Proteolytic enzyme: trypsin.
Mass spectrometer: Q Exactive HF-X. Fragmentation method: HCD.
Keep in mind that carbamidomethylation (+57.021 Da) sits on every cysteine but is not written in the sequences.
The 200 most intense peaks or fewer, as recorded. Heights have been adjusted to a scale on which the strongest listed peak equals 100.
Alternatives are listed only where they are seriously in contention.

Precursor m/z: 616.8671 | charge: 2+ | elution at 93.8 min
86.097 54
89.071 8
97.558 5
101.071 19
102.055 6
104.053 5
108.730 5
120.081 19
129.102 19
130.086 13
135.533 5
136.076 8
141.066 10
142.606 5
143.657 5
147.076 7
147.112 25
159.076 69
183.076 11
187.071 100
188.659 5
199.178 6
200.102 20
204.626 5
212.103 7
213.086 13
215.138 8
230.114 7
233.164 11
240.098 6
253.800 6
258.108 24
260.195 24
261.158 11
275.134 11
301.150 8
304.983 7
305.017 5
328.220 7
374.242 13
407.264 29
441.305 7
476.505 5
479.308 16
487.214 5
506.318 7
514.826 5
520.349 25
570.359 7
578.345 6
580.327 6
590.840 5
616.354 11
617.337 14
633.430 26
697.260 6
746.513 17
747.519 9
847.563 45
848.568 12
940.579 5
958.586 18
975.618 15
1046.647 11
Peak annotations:
ion	m/z
imm. L/I	86.097
imm. Q	101.071
imm. F	120.081
y1-H2O	129.102
y1-NH3	130.086
y1	147.112
a2	159.076
b2	187.071
internal AQ	200.102
internal TL	215.138
a3	230.114
internal LF-CO	233.164
b3-H2O	240.098
b3	258.108
y2	260.195
internal LF	261.158
internal AQT	301.150
internal TLL	328.220
internal LLF	374.242
y3	407.264
internal TLLL	441.305
y8-H2O++	479.308
b5	487.214
y9-H2O++	514.826
y4	520.349
y5	633.430
y6	746.513
y6 iso1	747.519
y7	847.563
y7 iso1	848.568
y8-NH3	958.586
y8	975.618
y9	1046.647
Possible peptides:
- DAAQTLLLFLK (secure)
Modified residues: none
Chemical formula: C58H97N13O16
Theoretical neutral mass: 1231.7176 Da
Mass error: +1.6 ppm
Bonds covered: 9 of 10
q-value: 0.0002
Measured neutral mass: 1231.720 Da
Stretches of unproven order: D1-A2